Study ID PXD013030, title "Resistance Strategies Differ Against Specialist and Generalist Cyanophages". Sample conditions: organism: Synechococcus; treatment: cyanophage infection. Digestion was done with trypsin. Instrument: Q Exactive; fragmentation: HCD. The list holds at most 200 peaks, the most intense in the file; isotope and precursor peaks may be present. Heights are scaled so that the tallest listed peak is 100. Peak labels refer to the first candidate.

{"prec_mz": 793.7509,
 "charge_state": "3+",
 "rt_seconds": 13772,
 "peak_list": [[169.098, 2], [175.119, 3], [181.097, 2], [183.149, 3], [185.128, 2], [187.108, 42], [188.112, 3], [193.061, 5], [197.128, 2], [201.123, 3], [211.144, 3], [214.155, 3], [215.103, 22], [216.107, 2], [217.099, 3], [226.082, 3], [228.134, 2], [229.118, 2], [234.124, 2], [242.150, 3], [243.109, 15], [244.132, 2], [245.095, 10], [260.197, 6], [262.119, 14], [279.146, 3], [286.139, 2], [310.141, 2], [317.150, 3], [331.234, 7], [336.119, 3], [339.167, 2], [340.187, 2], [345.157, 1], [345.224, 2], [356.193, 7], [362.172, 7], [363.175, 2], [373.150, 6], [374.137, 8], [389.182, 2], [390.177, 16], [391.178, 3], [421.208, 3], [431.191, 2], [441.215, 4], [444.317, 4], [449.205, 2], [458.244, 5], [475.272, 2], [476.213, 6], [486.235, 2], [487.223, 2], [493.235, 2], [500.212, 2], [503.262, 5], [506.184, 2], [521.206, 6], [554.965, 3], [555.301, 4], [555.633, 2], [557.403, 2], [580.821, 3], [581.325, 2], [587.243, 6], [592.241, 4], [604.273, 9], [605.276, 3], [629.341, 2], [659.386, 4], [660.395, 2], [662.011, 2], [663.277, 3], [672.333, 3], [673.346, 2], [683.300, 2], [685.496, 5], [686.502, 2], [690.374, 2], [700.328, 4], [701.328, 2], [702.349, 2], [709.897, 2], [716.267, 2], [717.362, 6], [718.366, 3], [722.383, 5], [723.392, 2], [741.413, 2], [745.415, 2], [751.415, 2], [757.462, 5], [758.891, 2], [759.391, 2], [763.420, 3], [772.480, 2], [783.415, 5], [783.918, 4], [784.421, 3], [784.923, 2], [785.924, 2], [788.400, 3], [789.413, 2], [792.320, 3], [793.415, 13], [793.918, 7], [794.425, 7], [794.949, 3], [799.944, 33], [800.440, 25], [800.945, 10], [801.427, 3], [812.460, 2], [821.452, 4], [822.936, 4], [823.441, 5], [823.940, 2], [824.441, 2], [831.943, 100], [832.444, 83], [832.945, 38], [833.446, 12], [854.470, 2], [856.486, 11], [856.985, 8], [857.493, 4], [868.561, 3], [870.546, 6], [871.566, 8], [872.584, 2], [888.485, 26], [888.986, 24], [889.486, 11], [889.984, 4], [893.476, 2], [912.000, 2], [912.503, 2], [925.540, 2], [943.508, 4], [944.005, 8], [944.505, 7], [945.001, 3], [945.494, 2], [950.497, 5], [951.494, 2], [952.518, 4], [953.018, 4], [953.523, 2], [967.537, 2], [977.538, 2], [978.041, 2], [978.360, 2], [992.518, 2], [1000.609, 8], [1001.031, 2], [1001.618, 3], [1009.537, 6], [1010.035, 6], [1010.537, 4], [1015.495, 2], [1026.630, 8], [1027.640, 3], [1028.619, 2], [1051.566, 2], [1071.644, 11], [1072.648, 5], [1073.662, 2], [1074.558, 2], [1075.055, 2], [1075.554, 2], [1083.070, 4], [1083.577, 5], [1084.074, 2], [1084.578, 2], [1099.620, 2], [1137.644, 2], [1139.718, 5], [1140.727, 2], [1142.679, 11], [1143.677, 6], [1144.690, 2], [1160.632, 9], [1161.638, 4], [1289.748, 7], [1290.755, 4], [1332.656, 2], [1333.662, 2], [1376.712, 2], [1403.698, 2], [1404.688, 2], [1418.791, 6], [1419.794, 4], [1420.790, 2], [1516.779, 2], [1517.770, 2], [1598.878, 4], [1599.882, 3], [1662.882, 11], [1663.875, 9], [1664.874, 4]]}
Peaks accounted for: 831.943 (y15^2); 832.444 (y15^2 13C); 187.108 (a2); 832.945 (y15^2 13C2); 799.944 (y15-CH4SO^2); 888.485 (y16^2); 800.440 (y15-CH4SO^2 13C); 888.986 (y16^2 13C); 215.103 (b2); 390.177 (int. FNQ); 243.109 (int. NQ); 262.119 (int. FN); 833.446 (y15^2 13C3); 889.486 (y16^2 13C2); 1071.644 (y10); 856.486 (y16-CH4SO^2); 1142.679 (y11); 1662.882 (y15); 800.945 (y15-CH4SO^2 13C2); 245.095 (int. PM[+15.9949]); 1663.875 (y15 13C); 604.273 (b5); 374.137 (int. PM[+15.9949]E); 871.566 (y8); 856.985 (y16-CH4SO^2 13C); 1000.609 (y9); 944.005 (y17-NH3^2); 331.234 (y3); 356.193 (int. NQL); 362.172 (b3); 1289.748 (y12); 944.505 (y17-NH3^2 13C); 1009.537 (y18^2); 1143.677 (y11 13C); 1010.035 (y18^2 13C); 476.213 (b4); 260.197 (y2); 1418.791 (y13); 717.362 (b6); 587.243 (b5-NH3); 521.206 (int. PM[+15.9949]EF); 1072.648 (y10 13C); 503.262 (int. FNQL); 1083.577 (y19^2 13C); 722.383 (y19^3); 685.496 (y6); 823.441 (y15-H2O^2 13C); 783.415 (y14^2); 1598.878 (y15-CH4SO); 889.984 (y16^2 13C3); 1664.874 (y15 13C2); 592.241 (int. PM[+15.9949]EFA); 1010.537 (y18^2 13C2); 444.317 (y4); 822.936 (y15-H2O^2); 953.018 (y17^2 13C); 952.518 (y17^2); 1290.755 (y12 13C); 1083.070 (y19^2); 943.508 (y17-H2O^2); 700.328 (b6-NH3); 1419.794 (y13 13C); 857.493 (y16-CH4SO^2 13C2); 783.918 (y14^2 13C); 1599.882 (y15-CH4SO 13C); 718.366 (b6 13C); 214.155 (int. QL-CO); 1001.618 (y9 13C); 188.112 (a2 13C); 183.149 (int. LP-CO); 945.001 (y17-NH3^2 13C2); 605.276 (b5 13C); 217.099 (int. PM[+15.9949]-CO); 211.144 (int. LP); 391.178 (int. FNQ 13C); 663.277 (int. PM[+15.9949]EFAA); 784.421 (y14^2 13C2); 242.150 (int. QL); 977.538 (y18-CH4SO^2); 953.523 (y17^2 13C2); 557.403 (y5); 1075.055 (y19-NH3^2 13C); 486.235 (int. QLPM[+15.9949]); 234.124 (int. FN-CO); 1074.558 (y19-NH3^2); 709.897 (y13^2); 1144.690 (y11 13C2); 824.441 (y15-H2O^2 13C3); 978.041 (y18-CH4SO^2 13C); 1084.074 (y19^2 13C2); 701.328 (b6-NH3 13C); 945.494 (y17-NH3^2 13C3); 784.923 (y14^2 13C3); 216.107 (b2 13C); 1420.790 (y13 13C2); 686.502 (y6 13C); 185.128 (int. LA); 487.223 (int. LPM[+15.9949]E); 751.415 (y14-CH4SO^2); 1075.554 (y19-NH3^2 13C2); 823.940 (y15-H2O^2 13C2); 1001.031 (y18-NH3^2); 363.175 (b3 13C); 1084.578 (y19^2 13C3)
Peptide call: DVFNQLPM[+15.9949]EFAAEADKLLALK (99%)
Elemental formula: C108H171N25O33S | Calculated monoisotopic mass: 2378.2192 Da | Mass error: +4.9 ppm | Share of listed intensity explained: 76% | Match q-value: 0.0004 | Stretches of unproven order: D1-V2, A14-D15, L20-K21